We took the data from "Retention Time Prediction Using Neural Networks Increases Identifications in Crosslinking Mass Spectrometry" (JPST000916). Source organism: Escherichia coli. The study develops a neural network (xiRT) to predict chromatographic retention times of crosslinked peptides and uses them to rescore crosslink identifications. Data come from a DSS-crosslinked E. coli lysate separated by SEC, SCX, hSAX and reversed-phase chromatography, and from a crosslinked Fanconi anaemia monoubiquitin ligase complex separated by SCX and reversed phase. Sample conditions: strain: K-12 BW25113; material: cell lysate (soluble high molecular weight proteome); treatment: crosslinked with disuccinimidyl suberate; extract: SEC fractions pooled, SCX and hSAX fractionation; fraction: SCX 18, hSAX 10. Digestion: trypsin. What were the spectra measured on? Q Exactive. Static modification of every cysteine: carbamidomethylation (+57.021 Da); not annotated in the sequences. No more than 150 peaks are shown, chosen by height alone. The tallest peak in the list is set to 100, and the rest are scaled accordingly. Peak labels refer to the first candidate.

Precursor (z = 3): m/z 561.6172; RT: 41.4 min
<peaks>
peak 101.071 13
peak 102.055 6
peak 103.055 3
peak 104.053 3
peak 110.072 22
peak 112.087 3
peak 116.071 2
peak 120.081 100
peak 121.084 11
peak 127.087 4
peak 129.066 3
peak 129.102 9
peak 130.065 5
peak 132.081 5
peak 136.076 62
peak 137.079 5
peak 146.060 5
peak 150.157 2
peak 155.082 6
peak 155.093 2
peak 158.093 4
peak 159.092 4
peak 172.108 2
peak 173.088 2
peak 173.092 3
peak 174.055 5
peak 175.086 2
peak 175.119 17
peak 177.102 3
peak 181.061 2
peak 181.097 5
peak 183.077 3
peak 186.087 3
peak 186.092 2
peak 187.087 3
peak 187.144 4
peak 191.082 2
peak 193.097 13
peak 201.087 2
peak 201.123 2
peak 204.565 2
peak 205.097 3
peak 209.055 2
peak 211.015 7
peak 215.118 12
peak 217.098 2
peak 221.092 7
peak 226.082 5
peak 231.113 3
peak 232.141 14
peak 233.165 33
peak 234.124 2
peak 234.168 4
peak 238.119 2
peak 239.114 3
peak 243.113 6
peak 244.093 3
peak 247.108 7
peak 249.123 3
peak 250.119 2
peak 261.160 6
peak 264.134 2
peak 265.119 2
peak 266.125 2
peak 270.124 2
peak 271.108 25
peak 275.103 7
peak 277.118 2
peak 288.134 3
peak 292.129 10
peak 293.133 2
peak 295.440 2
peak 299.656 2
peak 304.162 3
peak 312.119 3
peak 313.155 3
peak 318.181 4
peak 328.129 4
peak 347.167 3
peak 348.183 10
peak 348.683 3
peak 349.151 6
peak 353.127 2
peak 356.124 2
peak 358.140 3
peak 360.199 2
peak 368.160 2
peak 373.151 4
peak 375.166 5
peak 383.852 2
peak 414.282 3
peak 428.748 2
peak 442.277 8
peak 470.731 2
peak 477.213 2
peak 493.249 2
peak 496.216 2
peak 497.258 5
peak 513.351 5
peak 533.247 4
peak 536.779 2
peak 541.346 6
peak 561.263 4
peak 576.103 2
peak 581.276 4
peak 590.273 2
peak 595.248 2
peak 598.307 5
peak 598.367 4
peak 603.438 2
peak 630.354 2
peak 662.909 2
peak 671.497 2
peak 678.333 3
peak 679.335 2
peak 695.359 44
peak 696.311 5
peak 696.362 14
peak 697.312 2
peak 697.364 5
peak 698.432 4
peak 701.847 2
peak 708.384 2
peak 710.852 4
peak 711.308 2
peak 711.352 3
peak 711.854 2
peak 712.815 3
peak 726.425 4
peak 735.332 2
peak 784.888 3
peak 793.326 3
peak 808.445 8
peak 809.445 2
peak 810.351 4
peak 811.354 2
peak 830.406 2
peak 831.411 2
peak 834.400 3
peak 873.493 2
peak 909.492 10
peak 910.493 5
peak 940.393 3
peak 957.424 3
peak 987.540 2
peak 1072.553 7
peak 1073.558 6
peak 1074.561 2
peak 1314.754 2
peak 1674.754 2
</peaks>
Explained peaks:
101.07,imm(Q)
112.09,imm(R-NH3)
120.08,b2-NH3++
136.08,imm(Y)
137.08,imm(Y) M+1
158.09,y1-NH3
159.09,imm(W)
172.11,b3++
175.12,y1
232.14,y2
347.17,y3
414.28,a4
442.28,b4
513.35,a5
533.25,y4
541.35,b5
598.37,b6
696.31,y5
697.31,y5 M+1
698.43,a7
726.43,b7
793.33,y6-NH3
810.35,y6
811.35,y6 M+1
873.49,b8
940.39,y7-NH3
957.42,y7
987.54,b9
Candidate peptides:
* RVSVVGQFNYWDGR: 99%
PTMs: none; Chemical formula: C76H111N23O21; Calculated monoisotopic mass: 1681.8325 Da; Explained intensity: 34%; Bond coverage: 11 of 13; Protein: 1,4-alpha-glucan branching enzyme GlgB (glgB, Q8X6X6); Precursor neutral mass: 1681.830 Da; Order not shown by the fragments: R1-S3